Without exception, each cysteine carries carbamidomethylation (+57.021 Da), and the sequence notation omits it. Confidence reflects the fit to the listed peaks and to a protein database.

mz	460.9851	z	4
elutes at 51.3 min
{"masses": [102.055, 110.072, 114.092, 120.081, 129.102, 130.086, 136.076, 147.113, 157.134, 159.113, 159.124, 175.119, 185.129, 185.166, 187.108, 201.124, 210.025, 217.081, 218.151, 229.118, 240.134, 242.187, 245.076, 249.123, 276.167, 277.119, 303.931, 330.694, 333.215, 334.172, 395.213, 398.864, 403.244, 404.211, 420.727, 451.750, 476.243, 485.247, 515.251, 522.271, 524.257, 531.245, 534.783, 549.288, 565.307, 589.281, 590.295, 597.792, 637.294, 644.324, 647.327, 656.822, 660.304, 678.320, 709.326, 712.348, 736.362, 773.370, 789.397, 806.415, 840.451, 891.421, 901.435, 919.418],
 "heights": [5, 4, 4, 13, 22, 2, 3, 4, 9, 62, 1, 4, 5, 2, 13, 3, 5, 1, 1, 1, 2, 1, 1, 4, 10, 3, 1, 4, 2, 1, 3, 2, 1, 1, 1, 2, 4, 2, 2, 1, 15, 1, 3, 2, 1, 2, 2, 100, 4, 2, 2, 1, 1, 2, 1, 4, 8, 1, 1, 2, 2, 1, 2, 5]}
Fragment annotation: 102.055 -> imm. E, 129.102 -> y1-18, 130.086 -> y1-17, 136.076 -> imm. Y, 147.113 -> y1, 242.187 -> b2, 333.215 -> y3, 420.727 -> y7^2, 476.243 -> y8-18^2, 485.247 -> y8^2, 534.783 -> y9^2, 549.288 -> y5, 590.295 -> y10-18^2, 644.324 -> b6, 656.822 -> y11^2, 712.348 -> y6, 773.370 -> b7, 840.451 -> y7
First choice: LKGTEDEVEKYSESVK (confidence 90%)
Mods: none | Chemical formula: C79H129N19O31 | Precursor error: +0.6 ppm | Explained intensity: 17% | Cleavages seen: 10 of 15 | Order not fixed by the main ion series: L1-K2, G3-E5, S12-E13, S14-V15

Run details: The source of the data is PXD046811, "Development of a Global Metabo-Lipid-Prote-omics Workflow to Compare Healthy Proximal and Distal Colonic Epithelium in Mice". Sample species: Mus musculus. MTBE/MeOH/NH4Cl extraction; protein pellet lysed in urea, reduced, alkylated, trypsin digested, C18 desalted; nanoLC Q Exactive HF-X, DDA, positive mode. Experimental condition: genotype: wild type; health: healthy. The digestion used trypsin. Spectra from Q Exactive HF-X, fragmentation method HCD.